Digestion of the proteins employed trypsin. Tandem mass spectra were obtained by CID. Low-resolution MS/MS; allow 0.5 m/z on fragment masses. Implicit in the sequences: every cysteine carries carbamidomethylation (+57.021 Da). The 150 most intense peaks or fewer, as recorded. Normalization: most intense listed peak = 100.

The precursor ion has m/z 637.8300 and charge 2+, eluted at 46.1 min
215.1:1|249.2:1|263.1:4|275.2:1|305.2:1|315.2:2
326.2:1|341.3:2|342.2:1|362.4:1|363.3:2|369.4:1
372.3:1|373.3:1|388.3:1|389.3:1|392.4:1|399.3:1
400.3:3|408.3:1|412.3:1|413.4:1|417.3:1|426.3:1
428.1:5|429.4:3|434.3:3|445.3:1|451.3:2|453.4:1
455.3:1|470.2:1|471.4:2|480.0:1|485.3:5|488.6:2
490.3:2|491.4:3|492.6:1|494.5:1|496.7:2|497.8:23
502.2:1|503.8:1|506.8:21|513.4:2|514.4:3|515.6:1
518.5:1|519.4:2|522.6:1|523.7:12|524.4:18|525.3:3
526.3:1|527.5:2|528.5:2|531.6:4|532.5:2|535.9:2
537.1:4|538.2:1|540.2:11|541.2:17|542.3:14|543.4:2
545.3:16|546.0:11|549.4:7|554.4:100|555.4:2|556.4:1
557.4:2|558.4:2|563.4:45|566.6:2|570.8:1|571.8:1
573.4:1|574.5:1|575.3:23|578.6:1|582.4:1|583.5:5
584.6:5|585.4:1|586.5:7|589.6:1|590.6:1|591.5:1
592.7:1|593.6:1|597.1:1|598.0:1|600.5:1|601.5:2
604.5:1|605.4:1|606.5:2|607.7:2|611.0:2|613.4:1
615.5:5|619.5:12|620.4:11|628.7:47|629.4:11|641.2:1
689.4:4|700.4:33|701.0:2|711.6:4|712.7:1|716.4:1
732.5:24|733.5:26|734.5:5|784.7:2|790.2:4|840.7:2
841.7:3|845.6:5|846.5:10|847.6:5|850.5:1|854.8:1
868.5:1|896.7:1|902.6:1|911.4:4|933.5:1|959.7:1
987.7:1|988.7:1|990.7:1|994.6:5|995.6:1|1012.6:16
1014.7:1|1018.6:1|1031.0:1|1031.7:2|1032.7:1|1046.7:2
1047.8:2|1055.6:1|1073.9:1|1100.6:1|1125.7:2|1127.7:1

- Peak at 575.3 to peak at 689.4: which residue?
  A difference of 114.1 is observed; it matches asparagine (N), residue mass 114.0.

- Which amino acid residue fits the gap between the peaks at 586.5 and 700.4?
  The two peaks differ by 113.9; this matches asparagine (N), residue mass 114.0.

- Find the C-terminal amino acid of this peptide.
  M = methionine.

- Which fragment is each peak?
  263.1 y2 | 575.3 y5 | 689.4 y6 | 485.3 b4 | 586.5 b5 | 700.4 b6 | 911.4 b8 | 1012.6 b9 | 506.8 b9^2 | 1125.7 b10 | 563.4 b10^2 | 557.4 y5-H2O | 994.6 b9-H2O | 554.4 b10-H2O^2 | 628.7 parent-H2O^2

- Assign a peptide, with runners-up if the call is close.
  RQSITNPNTIM, secure, 99%

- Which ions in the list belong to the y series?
  y2, y5 and y6.